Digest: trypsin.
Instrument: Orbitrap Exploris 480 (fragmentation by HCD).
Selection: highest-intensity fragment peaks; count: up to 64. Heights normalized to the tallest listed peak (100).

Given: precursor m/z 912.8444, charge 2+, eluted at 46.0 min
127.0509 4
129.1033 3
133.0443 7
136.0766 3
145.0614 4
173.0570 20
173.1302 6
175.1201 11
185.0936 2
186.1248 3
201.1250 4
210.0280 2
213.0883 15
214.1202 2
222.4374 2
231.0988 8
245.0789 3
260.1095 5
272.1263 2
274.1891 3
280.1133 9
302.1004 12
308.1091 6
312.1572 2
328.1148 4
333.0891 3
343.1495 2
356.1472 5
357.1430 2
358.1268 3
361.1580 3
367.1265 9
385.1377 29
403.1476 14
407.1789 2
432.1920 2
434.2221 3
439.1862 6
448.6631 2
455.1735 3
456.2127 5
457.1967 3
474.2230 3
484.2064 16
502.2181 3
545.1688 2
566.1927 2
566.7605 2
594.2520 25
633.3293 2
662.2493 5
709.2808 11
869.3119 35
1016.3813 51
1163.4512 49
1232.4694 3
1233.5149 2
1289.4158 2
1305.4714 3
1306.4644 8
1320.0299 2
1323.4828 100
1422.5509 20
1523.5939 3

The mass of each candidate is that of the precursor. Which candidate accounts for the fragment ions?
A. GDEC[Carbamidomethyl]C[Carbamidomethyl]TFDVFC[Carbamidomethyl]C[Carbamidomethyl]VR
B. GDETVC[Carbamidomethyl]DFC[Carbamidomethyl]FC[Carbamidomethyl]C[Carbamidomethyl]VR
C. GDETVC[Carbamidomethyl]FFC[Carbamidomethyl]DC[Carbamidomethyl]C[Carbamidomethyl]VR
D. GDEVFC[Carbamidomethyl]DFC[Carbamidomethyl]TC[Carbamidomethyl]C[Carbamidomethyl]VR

C fits best.

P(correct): 0.99
Peak annotations: 133.0443 is immonium C(cam), 145.0614 is a2, 173.0570 is b2, 173.1302 is int(TV-28), 175.1201 is y1, 201.1250 is int(TV), 213.0883 is int(ET-18), 231.0988 is int(ET), 245.0789 is int(DE), 260.1095 is int(VC[Carbamidomethyl]), 274.1891 is y2, 280.1133 is int(C[Carbamidomethyl]F-28), 302.1004 is b3, 308.1091 is int(C[Carbamidomethyl]F), 361.1580 is int(TVC[Carbamidomethyl]), 385.1377 is b4-18, 403.1476 is b4, 407.1789 is int(VC[Carbamidomethyl]F), 434.2221 is y3, 474.2230 is a5, 484.2064 is b5-18, 502.2181 is b5, 594.2520 is y4, 662.2493 is b6, 709.2808 is y5, 869.3119 is y6, 1016.3813 is y7, 1163.4512 is y8, 1305.4714 is y9-18, 1306.4644 is y9-17, 1323.4828 is y9, 1422.5509 is y10, 1523.5939 is y11